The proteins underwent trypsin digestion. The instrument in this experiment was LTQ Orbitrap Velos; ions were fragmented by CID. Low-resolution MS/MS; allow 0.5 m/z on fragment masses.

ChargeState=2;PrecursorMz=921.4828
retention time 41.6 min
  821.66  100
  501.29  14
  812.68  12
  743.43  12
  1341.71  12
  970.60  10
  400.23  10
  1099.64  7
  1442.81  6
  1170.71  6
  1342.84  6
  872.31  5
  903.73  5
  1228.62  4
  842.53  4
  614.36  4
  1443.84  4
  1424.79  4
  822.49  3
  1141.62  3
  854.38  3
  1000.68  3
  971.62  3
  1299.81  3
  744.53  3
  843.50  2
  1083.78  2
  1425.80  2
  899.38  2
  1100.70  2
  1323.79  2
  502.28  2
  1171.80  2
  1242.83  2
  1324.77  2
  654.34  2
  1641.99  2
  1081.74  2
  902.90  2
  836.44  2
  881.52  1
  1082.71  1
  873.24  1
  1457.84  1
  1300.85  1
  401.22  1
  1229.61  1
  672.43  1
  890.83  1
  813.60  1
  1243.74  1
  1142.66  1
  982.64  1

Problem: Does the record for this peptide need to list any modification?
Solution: No reportable modification.

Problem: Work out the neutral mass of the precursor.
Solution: 1840.951 Da, where the mass equals 2 times (m/z − 1.00728).

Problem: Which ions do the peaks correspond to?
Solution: 400.23 is y3 +PQR, 501.29 is y4 +T, 614.36 is y5 +I, 743.43 is y6 +E, 842.53 is y7 +V, 970.60 is y8 +Q, 1083.78 is y9 +I, 1170.71 is y10 +S, 1299.81 is y11 +E, 821.66 is y15^2, 1000.68 is b10, 1099.64 is b11 +V, 1228.62 is b12 +E, 1341.71 is b13 +I, 1442.81 is b14 +T, 812.68 is y15-H2O^2, 654.34 is b7-H2O, 854.38 is b9-H2O, 1323.79 is b13-H2O, 1424.79 is b14-H2O, 401.22 is y3+i, 502.28 is y4+i, 744.53 is y6+i, 843.50 is y7+i, 971.62 is y8+i, 1100.70 is b11+i, 1171.80 is y10+i, 1229.61 is b12+i, 1300.85 is y11+i, 1342.84 is b13+i, 1443.84 is b14+i

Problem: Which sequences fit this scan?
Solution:
1) VTPSGTESIQVEITPQR | 0.99

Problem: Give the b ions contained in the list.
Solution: b10, b11, b12, b13 and b14.